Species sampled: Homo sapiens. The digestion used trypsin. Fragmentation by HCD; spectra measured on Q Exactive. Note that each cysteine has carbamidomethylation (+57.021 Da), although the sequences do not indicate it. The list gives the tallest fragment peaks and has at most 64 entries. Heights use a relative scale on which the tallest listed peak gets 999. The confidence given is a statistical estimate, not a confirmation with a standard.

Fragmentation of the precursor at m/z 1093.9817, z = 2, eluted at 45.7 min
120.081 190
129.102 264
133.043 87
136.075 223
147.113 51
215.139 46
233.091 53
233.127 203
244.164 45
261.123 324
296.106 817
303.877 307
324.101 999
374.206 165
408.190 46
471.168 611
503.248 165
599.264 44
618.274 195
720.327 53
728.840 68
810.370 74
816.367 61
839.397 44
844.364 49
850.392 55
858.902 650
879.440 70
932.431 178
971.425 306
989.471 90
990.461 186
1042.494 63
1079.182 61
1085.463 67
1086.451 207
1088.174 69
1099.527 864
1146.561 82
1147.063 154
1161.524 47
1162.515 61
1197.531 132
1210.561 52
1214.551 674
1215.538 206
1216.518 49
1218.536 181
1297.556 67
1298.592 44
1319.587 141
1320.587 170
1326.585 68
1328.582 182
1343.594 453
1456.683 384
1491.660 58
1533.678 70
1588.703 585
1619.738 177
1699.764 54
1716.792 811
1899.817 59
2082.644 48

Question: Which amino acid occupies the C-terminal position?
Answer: Lysine (K).

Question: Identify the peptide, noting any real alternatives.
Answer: CYFPYLEN(deam)GYNQNYGRK
Estimated confidence: 99%
Other possibilities: none in contention

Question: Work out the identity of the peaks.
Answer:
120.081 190 immonium F
129.102 264 y1-H2O
133.043 87 a1
136.075 223 immonium Y
147.113 51 y1
215.139 46 unassigned
233.091 53 unassigned
233.127 203 internal-PY-CO
244.164 45 unassigned
261.123 324 internal-PY
296.106 817 a2
303.877 307 unassigned
324.101 999 b2
374.206 165 internal-PYL
408.190 46 internal-YFP
471.168 611 b3
503.248 165 internal-PYLE
599.264 44 y10-NH3 2+
618.274 195 internal-PYLEN(deam)
720.327 53 y12-NH3 2+
728.840 68 y12 2+
810.370 74 y13 2+
816.367 61 a6
839.397 44 unassigned
844.364 49 b6
850.392 55 y14-NH3 2+
858.902 650 y14 2+
879.440 70 y7
932.431 178 y15 2+
971.425 306 unassigned
989.471 90 unassigned
990.461 186 unassigned
1042.494 63 y8
1079.182 61 unassigned
1085.463 67 precursor-NH3 2+
1086.451 207 unassigned
1088.174 69 unassigned
1099.527 864 y9
1146.561 82 unassigned
1147.063 154 unassigned
1161.524 47 unassigned
1162.515 61 unassigned
1197.531 132 y10-NH3
1210.561 52 unassigned
1214.551 674 y10
1215.538 206 unassigned
1216.518 49 unassigned
1218.536 181 unassigned
1297.556 67 unassigned
1298.592 44 unassigned
1319.587 141 unassigned
1320.587 170 unassigned
1326.585 68 y11-NH3
1328.582 182 unassigned
1343.594 453 y11
1456.683 384 y12
1491.660 58 unassigned
1533.678 70 unassigned
1588.703 585 unassigned
1619.738 177 y13
1699.764 54 y14-NH3
1716.792 811 y14
1899.817 59 unassigned
2082.644 48 unassigned

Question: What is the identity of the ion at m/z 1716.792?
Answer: Peak at m/z 1716.792, assigned y14: the last 14 residues (PYLENGYNQNYGRK), charge 1+.

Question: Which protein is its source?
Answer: Complement factor H-related protein 3 (CFHR3, Q02985), residues 87 to 103 (other genes whose proteins hold it: 1).